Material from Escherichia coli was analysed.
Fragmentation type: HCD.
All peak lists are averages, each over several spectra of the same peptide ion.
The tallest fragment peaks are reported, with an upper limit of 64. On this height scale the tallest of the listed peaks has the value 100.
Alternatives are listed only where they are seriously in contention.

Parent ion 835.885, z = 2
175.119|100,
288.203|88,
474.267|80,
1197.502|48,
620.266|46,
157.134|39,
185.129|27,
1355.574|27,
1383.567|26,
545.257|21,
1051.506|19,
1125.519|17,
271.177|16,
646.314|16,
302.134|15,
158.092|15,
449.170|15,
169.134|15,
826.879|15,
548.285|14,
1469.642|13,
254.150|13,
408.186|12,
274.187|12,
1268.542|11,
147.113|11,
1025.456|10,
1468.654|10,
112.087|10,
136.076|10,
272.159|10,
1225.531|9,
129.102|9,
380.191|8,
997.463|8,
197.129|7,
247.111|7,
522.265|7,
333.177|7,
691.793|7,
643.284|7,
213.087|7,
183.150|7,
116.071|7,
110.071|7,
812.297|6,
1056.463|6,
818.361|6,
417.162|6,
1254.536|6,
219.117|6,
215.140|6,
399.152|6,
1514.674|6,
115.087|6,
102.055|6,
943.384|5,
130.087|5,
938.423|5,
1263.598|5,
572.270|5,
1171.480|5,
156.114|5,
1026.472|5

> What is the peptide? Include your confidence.
ALSNPDLYEGDGELR + a sodium ion in place of a proton (+21.982 Da) (site open)
How sure: 99%
Lower-ranked matches: n/a

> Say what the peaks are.
ion	m/z
y1+ +R	175.119
y2+ +L	288.203
y4+ +GE	474.267
y6+ +GD	646.314
y8+ +YE	938.423
y9+ +L	1051.506
y11++ +PD(na)	643.284
b2+ +AL	185.129
b3+ +S	272.159
b6+ +NPD(na)	620.266
b9+ +LYE	1025.456
b11+ +GD	1197.502
b12+ +G	1254.536
b13+ +E	1383.567
y1-NH3+	158.092
y2-NH3+	271.177
y5-NH3+	572.270
y10-NH3+	1171.480
y11-NH3+	1268.542
y12-NH3++	691.793
b3-H2O+	254.150
a2+	157.134
a9+	997.463
a13+	1355.574
p-H2O++	826.879
immonium E	102.055
immonium R-NH3	112.087
immonium Y	136.076
b9+ isotope	1026.472

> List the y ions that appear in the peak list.
y1, y2, y4, y6, y8, y9 and y11.

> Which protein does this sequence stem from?
Chaperone protein HtpG (htpG, P0A6Z3), residues 50 to 64.

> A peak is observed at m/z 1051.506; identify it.
m/z 1051.506 = y9+; the last 9 residues (LYEGDGELR), charge 1+.

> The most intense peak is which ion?
The peak at m/z 175.119 comes from y1+, that is, the last residue (R), charge 1+.